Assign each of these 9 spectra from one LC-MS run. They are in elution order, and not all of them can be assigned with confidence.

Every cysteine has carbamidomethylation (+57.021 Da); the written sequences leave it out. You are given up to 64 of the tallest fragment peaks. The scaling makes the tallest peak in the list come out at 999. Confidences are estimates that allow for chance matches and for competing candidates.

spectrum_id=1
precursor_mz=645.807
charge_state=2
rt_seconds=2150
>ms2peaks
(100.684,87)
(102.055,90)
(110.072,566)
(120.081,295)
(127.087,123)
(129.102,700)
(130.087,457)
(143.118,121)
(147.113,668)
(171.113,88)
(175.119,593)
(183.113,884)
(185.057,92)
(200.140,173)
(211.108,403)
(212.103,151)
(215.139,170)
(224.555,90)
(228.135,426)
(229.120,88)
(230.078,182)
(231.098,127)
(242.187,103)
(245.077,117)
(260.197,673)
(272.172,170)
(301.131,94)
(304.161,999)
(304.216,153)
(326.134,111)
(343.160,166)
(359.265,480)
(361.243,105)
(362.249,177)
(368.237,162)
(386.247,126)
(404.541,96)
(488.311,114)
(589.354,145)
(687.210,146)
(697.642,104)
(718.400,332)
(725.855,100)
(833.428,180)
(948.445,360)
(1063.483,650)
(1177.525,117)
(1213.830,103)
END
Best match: LNDDDETEVLK
Posterior probability: 99%
Modifications: none; Calculated mass: 1289.5987 Da; Explained intensity: 54%; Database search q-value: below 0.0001
Ions assigned:
102.06	Imm-E
129.10	y1-H2O
130.09	y1-NH3
147.11	y1
200.14	a2
211.11	b2-NH3
228.14	b2
229.12	int EV
230.08	int ND
231.10	int ET
242.19	y2-H2O
245.08	int DE
260.20	y2
326.13	b3-NH3
343.16	b3
359.27	y3
488.31	y4
589.35	y5
718.40	y6
833.43	y7
948.45	y8
1063.48	y9
1177.53	y10

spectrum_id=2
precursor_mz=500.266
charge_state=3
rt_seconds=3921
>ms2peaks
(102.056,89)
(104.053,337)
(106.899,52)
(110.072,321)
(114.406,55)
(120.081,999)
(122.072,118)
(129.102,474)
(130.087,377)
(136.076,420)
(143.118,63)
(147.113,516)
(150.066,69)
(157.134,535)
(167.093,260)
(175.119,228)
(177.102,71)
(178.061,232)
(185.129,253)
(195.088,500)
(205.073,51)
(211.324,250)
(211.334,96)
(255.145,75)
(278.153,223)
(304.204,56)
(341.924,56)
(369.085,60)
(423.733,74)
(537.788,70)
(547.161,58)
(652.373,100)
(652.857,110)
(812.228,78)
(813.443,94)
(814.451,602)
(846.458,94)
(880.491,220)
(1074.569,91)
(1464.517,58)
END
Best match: GHGLRPLDVEFMK
Posterior probability: 90%
Modifications: none; Calculated mass: 1497.7762 Da; Explained intensity: 53%; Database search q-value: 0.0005
Ions assigned:
102.06	Imm-E
104.05	Imm-M
110.07	Imm-H
120.08	Imm-F
129.10	y1-H2O
130.09	y1-NH3
147.11	y1
167.09	a2
195.09	b2
278.15	y2
423.73	b8²⁺
537.79	b10²⁺
652.86	y11²⁺
846.46	b8
1074.57	b10

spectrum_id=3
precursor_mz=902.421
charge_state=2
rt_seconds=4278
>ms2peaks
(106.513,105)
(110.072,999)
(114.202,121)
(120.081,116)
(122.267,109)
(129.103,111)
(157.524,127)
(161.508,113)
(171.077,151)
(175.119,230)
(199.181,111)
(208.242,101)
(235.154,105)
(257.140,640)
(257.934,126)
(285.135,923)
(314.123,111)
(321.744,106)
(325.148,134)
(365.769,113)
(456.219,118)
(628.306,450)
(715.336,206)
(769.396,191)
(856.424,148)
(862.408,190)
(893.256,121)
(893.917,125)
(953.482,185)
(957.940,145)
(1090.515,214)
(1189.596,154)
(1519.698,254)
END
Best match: HFSDQVEVFSPPGSDR
Posterior probability: 90%
Modifications: none; Calculated mass: 1802.8224 Da; Explained intensity: 63%; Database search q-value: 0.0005
Ions assigned:
110.07	Imm-H
120.08	Imm-F
175.12	y1
257.14	a2
285.14	b2
628.31	y6
715.34	y7
862.41	y8
893.92	precursor-NH3²⁺
1090.52	y10
1189.60	y11
1519.70	y14

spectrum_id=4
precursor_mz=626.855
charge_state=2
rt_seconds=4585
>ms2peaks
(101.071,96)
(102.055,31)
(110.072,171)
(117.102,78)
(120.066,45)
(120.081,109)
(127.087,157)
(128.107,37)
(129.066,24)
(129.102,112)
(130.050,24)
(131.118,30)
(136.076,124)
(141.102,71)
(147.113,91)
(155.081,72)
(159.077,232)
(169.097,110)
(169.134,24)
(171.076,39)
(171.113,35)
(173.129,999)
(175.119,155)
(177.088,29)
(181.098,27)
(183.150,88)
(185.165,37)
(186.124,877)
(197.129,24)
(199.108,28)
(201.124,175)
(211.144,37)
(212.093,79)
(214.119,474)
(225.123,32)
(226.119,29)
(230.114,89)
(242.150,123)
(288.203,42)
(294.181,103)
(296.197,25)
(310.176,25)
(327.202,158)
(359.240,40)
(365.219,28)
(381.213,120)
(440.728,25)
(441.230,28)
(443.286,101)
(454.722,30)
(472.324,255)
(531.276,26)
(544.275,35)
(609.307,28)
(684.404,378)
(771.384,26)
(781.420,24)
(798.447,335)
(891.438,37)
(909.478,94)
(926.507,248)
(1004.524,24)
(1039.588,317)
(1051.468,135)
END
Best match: NVLQNPDLALR
Posterior probability: 99%
Modifications: none; Calculated mass: 1251.6935 Da; Explained intensity: 49%; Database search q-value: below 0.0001
Ions assigned:
101.07	Imm-Q
175.12	y1
186.12	a2
214.12	b2
242.15	int LQ
288.20	y2
294.18	y5²⁺
310.18	b3-NH3
327.20	b3
359.24	y3
472.32	y4
684.40	y6
781.42	y7-NH3
798.45	y7
909.48	y8-NH3
926.51	y8
1039.59	y9

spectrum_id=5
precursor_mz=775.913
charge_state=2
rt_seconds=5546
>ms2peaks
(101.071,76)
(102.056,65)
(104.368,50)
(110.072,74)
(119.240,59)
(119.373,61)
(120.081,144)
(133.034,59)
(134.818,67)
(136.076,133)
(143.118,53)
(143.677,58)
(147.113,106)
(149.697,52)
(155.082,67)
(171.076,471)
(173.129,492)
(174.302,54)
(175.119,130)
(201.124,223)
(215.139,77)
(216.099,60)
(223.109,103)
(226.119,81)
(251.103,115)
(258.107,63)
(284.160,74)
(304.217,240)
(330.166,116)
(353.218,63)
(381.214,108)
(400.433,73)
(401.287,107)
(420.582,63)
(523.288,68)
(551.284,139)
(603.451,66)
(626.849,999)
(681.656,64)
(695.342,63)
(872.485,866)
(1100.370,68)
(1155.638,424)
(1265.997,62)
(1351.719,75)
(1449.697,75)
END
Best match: GAP(ox)GPP(ox)GLP(ox)GSVDLLR
Posterior probability: 40%
Ions assigned:
101.07	a2
175.12	y1
258.11	int P(ox)GS
284.16	int P(ox)GL
381.21	int PP(ox)GL
401.29	y3
551.28	int P(ox)GPP(ox)GL
626.85	y12²⁺
872.49	y8
1155.64	y11

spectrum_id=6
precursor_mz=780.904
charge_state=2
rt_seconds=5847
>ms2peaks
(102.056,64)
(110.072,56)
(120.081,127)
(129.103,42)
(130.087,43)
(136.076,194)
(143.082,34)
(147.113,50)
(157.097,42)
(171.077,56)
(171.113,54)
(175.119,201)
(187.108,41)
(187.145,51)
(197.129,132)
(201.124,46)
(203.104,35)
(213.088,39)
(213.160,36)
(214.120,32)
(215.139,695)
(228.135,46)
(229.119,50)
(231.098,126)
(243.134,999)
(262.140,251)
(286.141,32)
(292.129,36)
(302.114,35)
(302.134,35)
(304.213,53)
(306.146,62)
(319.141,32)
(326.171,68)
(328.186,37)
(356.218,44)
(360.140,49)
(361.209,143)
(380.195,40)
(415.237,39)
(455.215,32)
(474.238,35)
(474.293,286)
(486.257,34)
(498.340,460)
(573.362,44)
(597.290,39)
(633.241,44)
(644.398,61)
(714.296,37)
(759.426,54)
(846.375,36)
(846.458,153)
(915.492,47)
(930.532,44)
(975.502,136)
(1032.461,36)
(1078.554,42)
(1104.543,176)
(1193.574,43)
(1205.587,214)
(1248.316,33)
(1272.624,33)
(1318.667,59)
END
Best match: LEITEESDAVLVDK
Posterior probability: 99%
Modifications: none; Calculated mass: 1559.7930 Da; Explained intensity: 61%; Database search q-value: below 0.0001
Ions assigned:
102.06	Imm-E
129.10	y1-H2O
130.09	y1-NH3
147.11	y1
171.11	int AV
203.10	int TE-CO
213.09	int TE-H2O
213.16	int VL
215.14	a2
231.10	int TE
243.13	b2
262.14	y2
286.14	int DAV
328.19	int LVD
356.22	b3
360.14	int TEE
361.21	y3
474.29	y4
573.36	y5
644.40	y6
759.43	y7
846.46	y8
975.50	y9
1104.54	y10
1205.59	y11
1318.67	y12

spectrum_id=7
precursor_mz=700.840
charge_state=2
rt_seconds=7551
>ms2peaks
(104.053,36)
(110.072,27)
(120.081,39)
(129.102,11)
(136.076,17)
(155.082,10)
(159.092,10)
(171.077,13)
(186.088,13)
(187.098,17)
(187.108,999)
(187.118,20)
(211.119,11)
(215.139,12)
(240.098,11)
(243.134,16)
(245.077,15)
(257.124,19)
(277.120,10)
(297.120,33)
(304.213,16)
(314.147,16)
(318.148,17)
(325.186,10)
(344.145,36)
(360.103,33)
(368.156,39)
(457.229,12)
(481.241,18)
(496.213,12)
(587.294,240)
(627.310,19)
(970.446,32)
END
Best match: LEQGQAIDDLMPA
Posterior probability: 80%
Ions assigned:
104.05	Imm-M
186.09	int QG
187.11	y2
215.14	a2
243.13	b2
257.12	int GQA
314.15	int QGQ
318.15	y3
344.15	int IDD
457.23	int IDDL
627.31	b6
970.45	b9

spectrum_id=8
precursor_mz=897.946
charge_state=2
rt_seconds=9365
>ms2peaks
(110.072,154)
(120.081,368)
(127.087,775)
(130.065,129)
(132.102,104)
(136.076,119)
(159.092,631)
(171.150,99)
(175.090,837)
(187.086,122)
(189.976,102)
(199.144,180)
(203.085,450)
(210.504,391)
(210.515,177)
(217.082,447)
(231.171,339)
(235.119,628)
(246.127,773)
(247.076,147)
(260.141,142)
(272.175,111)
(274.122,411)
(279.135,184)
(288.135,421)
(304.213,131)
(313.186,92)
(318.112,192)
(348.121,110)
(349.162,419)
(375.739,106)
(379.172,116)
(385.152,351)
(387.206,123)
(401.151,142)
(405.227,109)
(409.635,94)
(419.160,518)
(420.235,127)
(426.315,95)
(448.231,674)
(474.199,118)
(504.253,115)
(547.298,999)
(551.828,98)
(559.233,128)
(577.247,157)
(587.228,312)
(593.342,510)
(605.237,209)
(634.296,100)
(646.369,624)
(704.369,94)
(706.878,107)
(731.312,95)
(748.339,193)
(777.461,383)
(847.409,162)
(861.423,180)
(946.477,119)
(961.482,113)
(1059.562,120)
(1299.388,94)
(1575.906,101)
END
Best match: AMDTWLNADPHNVVVL
Posterior probability: 90%
Modifications: none; Calculated mass: 1793.8771 Da; Explained intensity: 45%; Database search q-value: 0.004
Ions assigned:
110.07	Imm-H
132.10	y1
159.09	Imm-W
175.09	a2
203.09	b2
231.17	y2
313.19	int NVV
318.11	b3
348.12	int MDT
349.16	int PHN
401.15	b4-H2O
419.16	b4
448.23	int PHNV
547.30	int PHNVV
577.25	a5
587.23	b5-H2O
605.24	b5
646.37	int PHNVVV
777.46	y7
1059.56	y10-H2O

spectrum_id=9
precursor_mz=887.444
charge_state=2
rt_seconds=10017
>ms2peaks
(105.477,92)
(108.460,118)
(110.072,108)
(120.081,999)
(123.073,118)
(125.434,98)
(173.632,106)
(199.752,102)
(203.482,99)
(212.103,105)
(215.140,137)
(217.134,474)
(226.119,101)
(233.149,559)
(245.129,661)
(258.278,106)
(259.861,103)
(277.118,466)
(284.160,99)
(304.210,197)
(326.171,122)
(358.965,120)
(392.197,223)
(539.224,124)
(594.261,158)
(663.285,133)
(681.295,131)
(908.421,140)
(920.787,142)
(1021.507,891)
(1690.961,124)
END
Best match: NQDVHSINLPFFETL
Posterior probability: 90%
Modifications: none; Calculated mass: 1772.8733 Da; Explained intensity: 71%; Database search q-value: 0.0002
Ions assigned:
110.07	Imm-H
120.08	Imm-F
215.14	y2-H2O
217.13	int PF-CO
233.15	y2
245.13	int PF
277.12	int FE
392.20	int PFF
594.26	b5
663.29	b6-H2O
681.30	b6
908.42	b8
1021.51	b9

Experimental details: The origin of the sample is Homo sapiens. Sample conditions: material: brain microvessels; extract: tryptic peptides (FASP). Proteolytic enzyme: trypsin. Recorded with HCD fragmentation (instrument: Q Exactive HF).